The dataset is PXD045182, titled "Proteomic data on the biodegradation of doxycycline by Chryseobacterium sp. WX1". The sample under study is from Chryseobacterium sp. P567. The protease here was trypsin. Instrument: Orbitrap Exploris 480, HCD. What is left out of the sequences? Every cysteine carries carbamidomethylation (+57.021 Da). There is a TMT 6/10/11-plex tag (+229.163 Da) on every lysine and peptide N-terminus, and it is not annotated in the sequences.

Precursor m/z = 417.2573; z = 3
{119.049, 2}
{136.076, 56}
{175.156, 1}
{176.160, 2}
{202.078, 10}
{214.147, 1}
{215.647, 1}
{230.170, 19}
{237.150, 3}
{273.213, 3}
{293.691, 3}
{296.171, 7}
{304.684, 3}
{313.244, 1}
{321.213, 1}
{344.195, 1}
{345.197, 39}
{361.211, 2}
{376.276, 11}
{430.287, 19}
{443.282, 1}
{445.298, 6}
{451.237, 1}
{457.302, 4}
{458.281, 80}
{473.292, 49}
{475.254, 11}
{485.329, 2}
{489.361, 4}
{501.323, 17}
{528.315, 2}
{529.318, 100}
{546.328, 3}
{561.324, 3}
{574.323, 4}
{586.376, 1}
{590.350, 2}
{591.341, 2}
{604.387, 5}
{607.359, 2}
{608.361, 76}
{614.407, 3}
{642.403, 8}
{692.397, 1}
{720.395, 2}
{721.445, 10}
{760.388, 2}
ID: DLALYS[Dehydrated]K
Probability: 90%
Not ruled out: -
Mods: dehydration on S6; Chemical formula: C53[13C]8H98N10[15N]2O15; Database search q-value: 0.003; Source protein: Alpha/beta hydrolase (EU348_06875, A0A411DKM3); Neutral mass: 1248.750 Da; Order not shown by the fragments: none
Annotation: immonium Y (136.076), y2-18(2+) (214.147), tag ion (230.170), y3-17(2+) (296.171), y3(2+) (304.684), b1 (345.197), y1 (376.276), a2 (430.287), y2 (445.298), b2 (458.281), a3 (501.323), b3 (529.318), y3-18 (590.350), y3 (608.361), a4 (614.407), b4 (642.403), y4 (721.445)